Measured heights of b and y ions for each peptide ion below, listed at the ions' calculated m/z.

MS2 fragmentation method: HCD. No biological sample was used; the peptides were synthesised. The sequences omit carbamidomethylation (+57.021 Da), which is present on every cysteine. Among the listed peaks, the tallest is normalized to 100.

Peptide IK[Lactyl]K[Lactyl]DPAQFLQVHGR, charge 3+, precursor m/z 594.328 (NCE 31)
• m=175.119 i=100 [y_1]
• m=232.140 i=7 [y_2]
• m=298.667 i=1 [y_5 2+]
• m=314.207 i=27 [b_2]
• m=315.179 i=5 [b_4 2+]
• m=363.705 i=6 [b_5 2+]
• m=369.199 i=13 [y_3]
• m=428.743 i=1 [y_7 2+]
• m=463.253 i=2 [b_7 2+]
• m=468.268 i=11 [y_4]
• m=492.772 i=1 [y_8 2+]
• m=514.324 i=2 [b_3]
• m=528.291 i=2 [y_9 2+]
• m=536.787 i=3 [b_8 2+]
• m=576.817 i=34 [y_10 2+]
• m=593.329 i=28 [b_9 2+]
• m=596.326 i=10 [y_5]
• m=629.350 i=5 [b_4]
• m=634.331 i=6 [y_11 2+]
• m=709.410 i=10 [y_6]
• m=734.389 i=5 [y_12 2+]
• m=775.422 i=74 [b_12 2+]
• m=797.440 i=5 [b_6]
• m=834.447 i=3 [y_13 2+]
• m=856.479 i=9 [y_7]
• m=925.499 i=1 [b_7]
• m=984.537 i=3 [y_8]
• m=1152.627 i=1 [y_10]
• m=1267.654 i=1 [y_11]

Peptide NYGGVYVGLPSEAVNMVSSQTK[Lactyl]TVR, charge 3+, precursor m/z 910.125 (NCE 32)
• m=175.119 i=90 [y_1]
• m=274.187 i=6 [y_2]
• m=278.114 i=29 [b_2]
• m=392.156 i=16 [b_4]
• m=446.248 i=5 [y_7 2+]
• m=575.351 i=64 [y_4]
• m=654.288 i=7 [b_6]
• m=676.399 i=22 [y_5]
• m=711.375 i=23 [y_12 2+]
• m=746.893 i=41 [y_13 2+]
• m=753.357 i=24 [b_7]
• m=804.457 i=46 [y_6]
• m=810.378 i=3 [b_8]
• m=811.414 i=20 [y_14 2+]
• m=891.489 i=30 [y_7]
• m=903.457 i=16 [y_16 2+]
• m=923.462 i=12 [b_9]
• m=978.521 i=100 [y_8]
• m=1020.515 i=28 [b_10]
• m=1077.590 i=53 [y_9]
• m=1208.630 i=6 [y_10]
• m=1226.131 i=25 [y_23 2+]
• m=1236.589 i=12 [b_12]
• m=1307.627 i=7 [b_13]
• m=1421.742 i=42 [y_12]

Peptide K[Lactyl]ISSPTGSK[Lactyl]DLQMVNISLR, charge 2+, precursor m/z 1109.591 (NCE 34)
• m=175.119 i=71 [y_1]
• m=288.203 i=19 [y_2]
• m=314.207 i=79 [b_2]
• m=375.235 i=68 [y_3]
• m=401.239 i=40 [b_3]
• m=488.319 i=15 [y_4]
• m=602.362 i=73 [y_5]
• m=701.430 i=38 [y_6]
• m=832.471 i=54 [y_7]
• m=865.959 i=24 [y_15 2+]
• m=960.530 i=43 [y_8]
• m=1022.535 i=72 [b_18 2+]
• m=1073.614 i=66 [y_9]
• m=1188.641 i=60 [y_10]
• m=1388.757 i=24 [y_11]
• m=1475.789 i=34 [y_12]
• m=1532.810 i=43 [y_13]
• m=1633.858 i=30 [y_14]
• m=1730.911 i=100 [y_15]
• m=1817.943 i=22 [y_16]
• m=1904.975 i=45 [y_17]

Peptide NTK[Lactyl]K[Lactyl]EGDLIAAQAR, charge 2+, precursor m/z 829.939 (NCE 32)
• m=175.119 i=71 [y_1]
• m=216.098 i=15 [b_2]
• m=246.156 i=23 [y_2]
• m=374.215 i=21 [y_3]
• m=416.214 i=54 [b_3]
• m=445.252 i=34 [y_4]
• m=459.214 i=6 [b_7 2+]
• m=516.289 i=52 [y_5]
• m=572.298 i=1 [b_9 2+]
• m=616.330 i=17 [b_4]
• m=622.336 i=1 [y_11 2+]
• m=629.373 i=17 [y_6]
• m=643.335 i=2 [b_11 2+]
• m=722.394 i=8 [y_12 2+]
• m=742.457 i=29 [y_7]
• m=745.373 i=4 [b_5]
• m=857.484 i=18 [y_8]
• m=914.505 i=52 [y_9]
• m=917.421 i=1 [b_7]
• m=1043.548 i=100 [y_10]
• m=1143.589 i=1 [b_9]
• m=1214.626 i=3 [b_10]
• m=1243.664 i=80 [y_11]
• m=1443.780 i=5 [y_12]

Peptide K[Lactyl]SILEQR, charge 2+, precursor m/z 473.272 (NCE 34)
• m=175.119 i=44 [y_1]
• m=288.155 i=20 [b_2]
• m=303.178 i=44 [y_2]
• m=386.216 i=6 [b_6 2+]
• m=401.239 i=23 [b_3]
• m=432.220 i=19 [y_3]
• m=545.304 i=46 [y_4]
• m=658.388 i=57 [y_5]
• m=745.420 i=100 [y_6]
• m=771.425 i=4 [b_6]

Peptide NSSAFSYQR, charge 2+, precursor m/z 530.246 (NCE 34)
• m=175.119 i=20 [y_1]
• m=202.082 i=43 [b_2]
• m=289.114 i=4 [b_3]
• m=303.178 i=7 [y_2]
• m=350.674 i=5 [y_5 2+]
• m=360.151 i=2 [b_4]
• m=466.241 i=18 [y_3]
• m=553.273 i=70 [y_4]
• m=700.341 i=87 [y_5]
• m=757.315 i=1 [b_7]
• m=771.378 i=71 [y_6]
• m=858.410 i=100 [y_7]
• m=945.442 i=14 [y_8]

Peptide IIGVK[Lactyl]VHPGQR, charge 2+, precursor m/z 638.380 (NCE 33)
• m=175.119 i=6 [y_1]
• m=227.175 i=18 [b_2]
• m=284.197 i=25 [b_3]
• m=297.659 i=3 [y_5 2+]
• m=303.178 i=1 [y_2]
• m=347.193 i=1 [y_6 2+]
• m=360.199 i=5 [y_3]
• m=383.265 i=5 [b_4]
• m=447.251 i=18 [y_7 2+]
• m=457.252 i=81 [y_4]
• m=496.785 i=10 [y_8 2+]
• m=525.296 i=56 [y_9 2+]
• m=581.838 i=28 [y_10 2+]
• m=583.381 i=6 [b_5]
• m=594.311 i=56 [y_5]
• m=682.450 i=4 [b_6]
• m=693.379 i=47 [y_6]
• m=819.509 i=11 [b_7]
• m=893.495 i=58 [y_7]
• m=916.561 i=1 [b_8]
• m=973.583 i=1 [b_9]
• m=992.564 i=8 [y_8]
• m=1049.585 i=100 [y_9]
• m=1101.641 i=1 [b_10]
• m=1162.669 i=5 [y_10]

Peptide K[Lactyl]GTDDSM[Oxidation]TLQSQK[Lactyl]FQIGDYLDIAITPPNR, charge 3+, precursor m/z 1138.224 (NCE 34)
• m=175.119 i=20 [y_1]
• m=258.145 i=4 [b_2]
• m=359.193 i=5 [b_3]
• m=386.215 i=4 [y_3]
• m=483.267 i=100 [y_4]
• m=584.315 i=41 [y_5]
• m=589.246 i=7 [b_5]
• m=676.278 i=4 [b_6]
• m=697.399 i=20 [y_6]
• m=768.436 i=26 [y_7]
• m=881.520 i=21 [y_8]
• m=924.362 i=5 [b_8]
• m=996.547 i=17 [y_9]
• m=1037.446 i=5 [b_9]
• m=1109.631 i=11 [y_10]
• m=1165.504 i=6 [b_10]
• m=1272.695 i=8 [y_11]
• m=1387.722 i=4 [y_12]
• m=1444.743 i=32 [y_13]
• m=1557.827 i=7 [y_14]

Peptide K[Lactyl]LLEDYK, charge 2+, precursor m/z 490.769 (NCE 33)
• m=147.113 i=52 [y_1]
• m=310.176 i=100 [y_2]
• m=314.207 i=36 [b_2]
• m=425.203 i=27 [y_3]
• m=427.292 i=22 [b_3]
• m=554.246 i=27 [y_4]
• m=556.334 i=3 [b_4]
• m=667.330 i=98 [y_5]
• m=671.361 i=6 [b_5]
• m=780.414 i=48 [y_6]

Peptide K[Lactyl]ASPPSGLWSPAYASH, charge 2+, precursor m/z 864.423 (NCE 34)
• m=156.077 i=61 [y_1]
• m=243.109 i=40 [y_2]
• m=272.160 i=41 [b_2]
• m=314.146 i=20 [y_3]
• m=359.193 i=70 [b_3]
• m=456.245 i=3 [b_4]
• m=477.209 i=16 [y_4]
• m=548.246 i=5 [y_5]
• m=636.804 i=12 [y_12 2+]
• m=645.299 i=60 [y_6]
• m=685.330 i=100 [y_13 2+]
• m=697.352 i=6 [b_7]
• m=728.846 i=4 [y_14 2+]
• m=732.331 i=39 [y_7]
• m=810.436 i=4 [b_8]
• m=918.410 i=24 [y_8]
• m=996.515 i=3 [b_9]
• m=1031.495 i=7 [y_9]
• m=1083.547 i=3 [b_10]
• m=1088.516 i=13 [y_10]
• m=1175.548 i=14 [y_11]
• m=1272.601 i=45 [y_12]
• m=1369.654 i=43 [y_13]
• m=1456.686 i=11 [y_14]
• m=1527.723 i=2 [y_15]

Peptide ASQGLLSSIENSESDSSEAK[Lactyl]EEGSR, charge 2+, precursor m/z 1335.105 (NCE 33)
• m=175.119 i=84 [y_1]
• m=319.172 i=100 [y_3]
• m=344.156 i=63 [b_4]
• m=577.258 i=53 [y_5]
• m=848.411 i=71 [y_7]
• m=1151.517 i=92 [y_10]